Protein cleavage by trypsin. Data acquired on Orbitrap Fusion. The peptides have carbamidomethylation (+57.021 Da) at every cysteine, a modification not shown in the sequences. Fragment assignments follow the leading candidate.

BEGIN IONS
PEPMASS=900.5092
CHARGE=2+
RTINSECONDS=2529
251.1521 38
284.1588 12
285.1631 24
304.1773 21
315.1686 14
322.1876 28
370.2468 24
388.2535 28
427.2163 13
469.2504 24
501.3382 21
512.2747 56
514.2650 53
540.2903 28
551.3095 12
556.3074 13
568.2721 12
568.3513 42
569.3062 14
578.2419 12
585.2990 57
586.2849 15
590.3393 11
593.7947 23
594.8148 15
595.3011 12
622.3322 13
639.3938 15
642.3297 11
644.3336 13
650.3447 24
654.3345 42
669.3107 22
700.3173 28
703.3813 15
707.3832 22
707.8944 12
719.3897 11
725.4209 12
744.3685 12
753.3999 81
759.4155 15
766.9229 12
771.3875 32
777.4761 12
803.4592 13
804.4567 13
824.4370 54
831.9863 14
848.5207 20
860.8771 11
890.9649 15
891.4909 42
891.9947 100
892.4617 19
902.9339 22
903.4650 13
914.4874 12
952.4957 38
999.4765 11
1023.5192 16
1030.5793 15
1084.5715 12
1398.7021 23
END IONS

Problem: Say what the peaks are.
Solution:
mz,ion
251.1521,b(2)
304.1773,b(3)-H2O
322.1876,b(3)
388.2535,y(3)
469.2504,b(4)
501.3382,y(4)
512.2747,b(10)(2+)
540.2903,b(5)
593.7947,b(11)(2+)
650.3447,b(12)(2+)
654.3345,b(6)
753.3999,b(7)
766.9229,y(14)-NH3(2+)
777.4761,y(6)
824.4370,b(8)
831.9863,y(15)(2+)
848.5207,y(7)
891.4909,parent-H2O(2+)
891.9947,parent-NH3(2+)
952.4957,b(9)
1023.5192,b(10)
1030.5793,y(9)-NH3

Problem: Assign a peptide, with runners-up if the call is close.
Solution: HLAFANVAQAYLLQLK [confident]

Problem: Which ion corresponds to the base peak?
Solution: m/z 891.9947 is identified as parent-NH3(2+), representing the whole peptide after loss of ammonia.

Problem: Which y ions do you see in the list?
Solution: y3, y4, y6, y7 and y15.

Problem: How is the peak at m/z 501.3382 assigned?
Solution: The peak at m/z 501.3382 belongs to y(4), i.e. the last 4 residues (LQLK), charge 1+.